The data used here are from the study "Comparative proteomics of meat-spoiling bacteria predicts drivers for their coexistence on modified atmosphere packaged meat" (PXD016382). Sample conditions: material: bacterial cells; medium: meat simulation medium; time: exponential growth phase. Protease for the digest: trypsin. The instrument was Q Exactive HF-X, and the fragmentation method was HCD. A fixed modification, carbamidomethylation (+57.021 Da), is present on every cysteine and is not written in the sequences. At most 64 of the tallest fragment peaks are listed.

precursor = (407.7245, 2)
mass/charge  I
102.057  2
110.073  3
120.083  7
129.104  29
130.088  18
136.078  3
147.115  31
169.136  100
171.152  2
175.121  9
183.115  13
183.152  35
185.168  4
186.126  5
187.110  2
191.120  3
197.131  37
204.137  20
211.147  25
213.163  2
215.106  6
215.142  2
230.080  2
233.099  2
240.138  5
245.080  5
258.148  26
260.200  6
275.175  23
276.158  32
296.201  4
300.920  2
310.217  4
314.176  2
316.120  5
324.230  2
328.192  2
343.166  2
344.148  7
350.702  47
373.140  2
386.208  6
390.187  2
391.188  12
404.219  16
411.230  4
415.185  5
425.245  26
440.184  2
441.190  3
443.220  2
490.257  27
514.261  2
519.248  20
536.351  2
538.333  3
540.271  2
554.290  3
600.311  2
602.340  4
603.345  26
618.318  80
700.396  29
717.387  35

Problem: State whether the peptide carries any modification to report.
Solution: No, nothing to report.

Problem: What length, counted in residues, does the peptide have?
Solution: It contains 8 residues.

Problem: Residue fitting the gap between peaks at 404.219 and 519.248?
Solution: That is a gap of 115.029, so it matches aspartate (D) (residue mass 115.027).

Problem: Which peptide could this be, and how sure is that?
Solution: PVVDEAGK
Certainty: confident

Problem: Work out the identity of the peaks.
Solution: 147.115 [y1], 204.137 [y2], 275.175 [y3], 404.219 [y4], 519.248 [y5], 618.318 [y6], 717.387 [y7], 197.131 [b2], 296.201 [b3], 411.230 [b4], 540.271 [b5], 129.104 [y1-H2O], 130.088 [y1-NH3], 186.126 [y2-H2O], 187.110 [y2-NH3], 258.148 [y3-NH3], 386.208 [y4-H2O], 600.311 [y6-H2O], 169.136 [a2], 215.106 [int(VD)], 245.080 [int(DE)], 314.176 [int(VVD)], 316.120 [int(DEA)], 344.148 [int(VDE)], 373.140 [int(DEAG)], 415.185 [int(VDEA)], 443.220 [int(VVDE)], 102.057 [immonium E]

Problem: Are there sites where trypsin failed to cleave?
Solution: The peptide contains none.

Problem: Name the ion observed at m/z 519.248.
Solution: m/z 519.248 is y5: the last 5 residues (DEAGK), charge 1+.

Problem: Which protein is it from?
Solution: Quaternary amine transport ATP-binding protein (MX635_04485, A0AAW8RDE6, Carnobacterium divergens), residues 344 to 351; number of other genes with the same peptide: 1.